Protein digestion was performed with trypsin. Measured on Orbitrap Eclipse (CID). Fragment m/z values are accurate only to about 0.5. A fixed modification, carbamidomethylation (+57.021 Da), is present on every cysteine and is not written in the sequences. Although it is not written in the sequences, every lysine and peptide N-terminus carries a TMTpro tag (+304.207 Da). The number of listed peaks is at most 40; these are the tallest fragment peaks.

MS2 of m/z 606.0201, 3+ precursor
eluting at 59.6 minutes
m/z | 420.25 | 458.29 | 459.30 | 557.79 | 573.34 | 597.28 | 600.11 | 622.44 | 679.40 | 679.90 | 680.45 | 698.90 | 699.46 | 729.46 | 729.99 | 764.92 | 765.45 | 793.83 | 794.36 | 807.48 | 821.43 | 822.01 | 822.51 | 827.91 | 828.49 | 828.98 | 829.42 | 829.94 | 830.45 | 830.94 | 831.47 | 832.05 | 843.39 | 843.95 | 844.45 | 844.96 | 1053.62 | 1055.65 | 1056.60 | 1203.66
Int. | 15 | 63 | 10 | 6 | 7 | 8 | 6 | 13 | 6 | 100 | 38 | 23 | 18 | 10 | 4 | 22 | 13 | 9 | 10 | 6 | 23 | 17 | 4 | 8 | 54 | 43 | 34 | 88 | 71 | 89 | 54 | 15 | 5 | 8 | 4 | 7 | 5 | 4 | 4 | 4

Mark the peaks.
458.29 (y4+); 573.34 (y5+); 698.90 (y9++); 420.25 (b1+); 557.79 (b4++); 622.44 (b5++); 679.90 (b6++); 729.46 (b7++); 764.92 (b8++); 821.43 (b9++); 600.11 (prec-H2O+++); 459.30 (y4+ iso1)

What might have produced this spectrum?
DYVKEDVAIR
How sure: 99%